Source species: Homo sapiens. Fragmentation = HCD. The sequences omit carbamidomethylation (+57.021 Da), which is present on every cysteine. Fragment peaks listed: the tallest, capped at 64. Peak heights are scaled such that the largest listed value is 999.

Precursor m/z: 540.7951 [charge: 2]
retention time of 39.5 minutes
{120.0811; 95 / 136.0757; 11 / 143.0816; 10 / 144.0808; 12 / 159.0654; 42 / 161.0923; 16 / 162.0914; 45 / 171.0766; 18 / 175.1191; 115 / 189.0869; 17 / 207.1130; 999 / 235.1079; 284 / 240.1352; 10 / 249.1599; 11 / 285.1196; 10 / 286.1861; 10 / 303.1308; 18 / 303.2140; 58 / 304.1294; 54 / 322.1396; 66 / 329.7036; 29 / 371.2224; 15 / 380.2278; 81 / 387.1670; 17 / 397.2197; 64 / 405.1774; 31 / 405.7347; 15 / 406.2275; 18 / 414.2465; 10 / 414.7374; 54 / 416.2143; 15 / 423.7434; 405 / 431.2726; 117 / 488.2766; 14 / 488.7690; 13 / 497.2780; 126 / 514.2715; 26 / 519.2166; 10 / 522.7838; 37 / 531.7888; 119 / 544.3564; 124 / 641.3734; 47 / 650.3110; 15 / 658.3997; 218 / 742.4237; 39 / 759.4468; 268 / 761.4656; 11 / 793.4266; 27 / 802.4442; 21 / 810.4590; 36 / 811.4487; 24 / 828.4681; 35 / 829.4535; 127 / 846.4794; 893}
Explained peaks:
y1 +R	175.1191
y2 +K	303.2140
y3 +Q	431.2726
y4 +L	544.3564
y5 +N	658.3997
y5^2	329.7036
y6 +T	759.4468
y6^2	380.2278
y7 +S	846.4794
y7^2	423.7434
y8^2 +F	497.2780
b2 +SF	235.1079
b3 +S	322.1396
b6 +TNL	650.3110
y2-17	286.1861
y3-17	414.2465
y5-17	641.3734
y6-17	742.4237
y6-18^2	371.2224
y7-18	828.4681
y7-17	829.4535
y7-18^2	414.7374
y8-18^2	488.2766
y8-17^2	488.7690
b3-18	304.1294
b4-18	405.1774
b5-18	519.2166
a2	207.1130
prec-18^2	531.7888
internal ST-28	161.0923
internal ST-18	171.0766
internal ST	189.0869
internal STN-18	285.1196
internal STN	303.1308
internal STNL	416.2143
immonium F	120.0811
Best match: SFSTNLQKR
Match confidence: very high, 99%
Mods: none
Chemical formula: C46H77N15O15
Calculated mass: 1079.5724 Da
Error: +3.0 ppm
Cleavages seen: 8 of 8
Neutral mass: 1079.576 Da
Residues the ladder does not order: none